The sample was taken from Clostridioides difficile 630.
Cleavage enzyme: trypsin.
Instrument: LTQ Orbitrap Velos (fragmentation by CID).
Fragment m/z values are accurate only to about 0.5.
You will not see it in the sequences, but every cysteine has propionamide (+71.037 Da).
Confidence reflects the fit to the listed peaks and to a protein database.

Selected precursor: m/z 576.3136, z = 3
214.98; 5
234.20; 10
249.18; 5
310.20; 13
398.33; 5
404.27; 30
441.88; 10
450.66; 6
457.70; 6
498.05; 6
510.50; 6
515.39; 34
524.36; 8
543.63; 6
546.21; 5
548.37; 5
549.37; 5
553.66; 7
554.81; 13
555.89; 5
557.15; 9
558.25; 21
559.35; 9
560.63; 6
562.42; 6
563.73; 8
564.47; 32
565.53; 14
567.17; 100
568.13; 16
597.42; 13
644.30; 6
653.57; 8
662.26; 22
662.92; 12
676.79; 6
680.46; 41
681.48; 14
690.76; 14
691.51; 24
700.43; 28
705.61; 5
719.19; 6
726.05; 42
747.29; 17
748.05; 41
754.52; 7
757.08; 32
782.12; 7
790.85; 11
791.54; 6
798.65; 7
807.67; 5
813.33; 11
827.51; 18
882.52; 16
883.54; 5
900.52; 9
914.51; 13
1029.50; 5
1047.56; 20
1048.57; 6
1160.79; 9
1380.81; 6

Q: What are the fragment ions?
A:
mz,ion
234.20,y2 +SK
404.27,y4 +GI
567.17,y5 +Y
680.46,y6 +L
827.51,y7 +F
914.51,y8 +S
457.70,y8++
700.43,y13++
757.08,y14++ +L
807.67,y15++ +T
597.42,b6
813.33,b8 +SE
900.52,b9 +S
1047.56,b10 +F
524.36,b10++
1160.79,b11 +L
1380.81,b13 +YG
690.76,b13++
747.29,b14++ +I
790.85,b15++ +S
310.20,b3-H2O
398.33,b8-H2O++
882.52,b9-H2O
441.88,b9-H2O++
1029.50,b10-H2O
515.39,b10-H2O++
653.57,b12-H2O++
782.12,b15-H2O++
662.26,b12++ or y6-H2O
568.13,y5 isotope
681.48,y6 isotope
883.54,b9-H2O isotope
1048.57,b10 isotope

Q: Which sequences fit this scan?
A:
1) ITLPTASESFLYGISK: very strong

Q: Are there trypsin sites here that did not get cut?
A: No missed sites.

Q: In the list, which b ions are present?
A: b6, b8, b9, b10, b11, b13, b14 and b15.

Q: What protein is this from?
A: ABC-type transport system, oligopeptide-family solute-binding protein (appA, Q183A6), residues 155 to 170.